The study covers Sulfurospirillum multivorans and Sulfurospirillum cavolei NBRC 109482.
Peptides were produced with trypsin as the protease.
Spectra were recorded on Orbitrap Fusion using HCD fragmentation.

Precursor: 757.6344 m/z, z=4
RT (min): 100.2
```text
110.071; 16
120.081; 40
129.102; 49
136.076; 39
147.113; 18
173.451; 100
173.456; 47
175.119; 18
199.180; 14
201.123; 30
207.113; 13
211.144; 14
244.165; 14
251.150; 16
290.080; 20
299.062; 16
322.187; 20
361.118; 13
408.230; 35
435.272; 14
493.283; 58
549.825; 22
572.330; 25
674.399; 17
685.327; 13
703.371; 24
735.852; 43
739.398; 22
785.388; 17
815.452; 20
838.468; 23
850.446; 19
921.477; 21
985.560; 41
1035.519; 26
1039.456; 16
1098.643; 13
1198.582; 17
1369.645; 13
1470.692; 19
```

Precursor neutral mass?
Neutral mass: 3026.508 Da; formula: (m/z − 1.00728) × 4.

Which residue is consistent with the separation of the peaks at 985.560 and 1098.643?
It works out to 113.083, which fits leucine or isoleucine (L/I) (residue mass 113.084).

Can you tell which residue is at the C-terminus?
R (arginine).

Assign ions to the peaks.
493.283	b9²⁺
735.852	y12²⁺
985.560	b9
120.081	Imm-F
136.076	Imm-Y
408.230	b7²⁺
201.123	int. VT
1035.519	y8
572.330	y4
703.371	y5
549.825	b10²⁺
921.477	y7
290.080	int. C(cam)E
815.452	b7
322.187	y2
1470.692	y12
850.446	y6
175.119	y1
1198.582	y9
785.388	y13²⁺
251.150	b2
110.071	Imm-H
435.272	y3
361.118	int. AC(cam)E
685.327	y11²⁺
1369.645	y11
1098.643	b10

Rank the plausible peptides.
1. LHSHLLNIGLAC(cam)EVTGNYNAFMHIFR, 0.99

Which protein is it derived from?
Hydrogenase-4 component G (CFH80_04785, A0A2D3W519, Sulfurospirillum cavolei), residues 287 to 312; it is shared, with other genes numbering 1.

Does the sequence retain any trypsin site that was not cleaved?
Missed cleavages: none.

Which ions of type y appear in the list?
y1, y2, y3, y4, y5, y6, y7, y8, y9, y11, y12 and y13.